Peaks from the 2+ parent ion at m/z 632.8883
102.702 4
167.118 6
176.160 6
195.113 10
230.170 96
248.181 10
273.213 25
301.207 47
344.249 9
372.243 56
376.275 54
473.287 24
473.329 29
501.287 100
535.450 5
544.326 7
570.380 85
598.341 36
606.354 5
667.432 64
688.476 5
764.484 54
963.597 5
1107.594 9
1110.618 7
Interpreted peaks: 376.28 -> y1, 473.33 -> y2, 570.38 -> y3, 667.43 -> y4, 764.48 -> y5, 301.21 -> b1, 372.24 -> b2, 501.29 -> b3, 598.34 -> b4, 273.21 -> a1, 344.25 -> a2, 473.29 -> a3, 167.12 -> PP-CO internal, 195.11 -> PP internal, 230.17 -> tag ion
Best candidate: (tmt)-AAEPPPPK(tmt) (confidence 0.99)
Modifications: a TMT 6/10/11-plex tag on the N-terminus and a TMT 6/10/11-plex tag on K8
Precursor error: +2.2 ppm
Intensity explained: 92%
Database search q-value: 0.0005

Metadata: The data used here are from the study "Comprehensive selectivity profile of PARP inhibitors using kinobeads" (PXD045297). The sample comes from Homo sapiens. Sample conditions: material: lysate mix of HEK293, K-562, HepG2 cells and placenta; method: kinobeads pull-down, TMT labelled. Proteolysis was carried out with trypsin.